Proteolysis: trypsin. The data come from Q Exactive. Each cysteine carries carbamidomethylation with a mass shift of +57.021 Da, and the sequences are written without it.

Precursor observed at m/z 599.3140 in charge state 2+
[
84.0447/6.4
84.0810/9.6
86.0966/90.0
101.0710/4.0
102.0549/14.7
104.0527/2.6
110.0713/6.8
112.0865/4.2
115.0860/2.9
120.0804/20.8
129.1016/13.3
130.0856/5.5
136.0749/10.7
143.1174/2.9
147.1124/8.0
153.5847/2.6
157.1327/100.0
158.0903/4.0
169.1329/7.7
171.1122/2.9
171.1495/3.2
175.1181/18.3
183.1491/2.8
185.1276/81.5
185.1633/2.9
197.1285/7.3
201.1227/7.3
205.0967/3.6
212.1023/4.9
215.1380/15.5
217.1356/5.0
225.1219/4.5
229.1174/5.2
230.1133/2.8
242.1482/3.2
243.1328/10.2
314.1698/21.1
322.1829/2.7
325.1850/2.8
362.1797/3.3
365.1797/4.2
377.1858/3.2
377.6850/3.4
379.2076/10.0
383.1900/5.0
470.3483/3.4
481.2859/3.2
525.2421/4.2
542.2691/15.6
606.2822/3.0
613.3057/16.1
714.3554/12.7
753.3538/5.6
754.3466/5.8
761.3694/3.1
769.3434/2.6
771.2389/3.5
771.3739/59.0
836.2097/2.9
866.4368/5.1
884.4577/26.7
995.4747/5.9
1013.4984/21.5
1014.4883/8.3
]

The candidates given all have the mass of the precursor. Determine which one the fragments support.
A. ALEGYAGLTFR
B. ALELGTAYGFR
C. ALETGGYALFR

Choice B, ALELGTAYGFR.

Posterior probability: 0.99
Peaks accounted for:
175.12: y1 +R
322.18: y2 +F
379.21: y3 +G
542.27: y4 +Y
613.31: y5 +A
714.36: y6 +T
771.37: y7 +G
884.46: y8 +L
1013.50: y9 +E
185.13: b2 +AL
314.17: b3 +E
158.09: y1-NH3
362.18: y3-NH3
525.24: y4-NH3
754.35: y7-NH3
377.19: y7-H2O++
157.13: a2
143.12: int(LG-CO)
171.11: int(LG)
205.10: int(GF)
212.10: int(GTA-H2O)
215.14: int(LE-CO)
225.12: int(LE-H2O)
230.11: int(GTA)
243.13: int(LE)
84.04: imm(E-H2O)
86.10: imm(L/I)
102.05: imm(E)
112.09: imm(R-NH3)
120.08: imm(F)
136.07: imm(Y)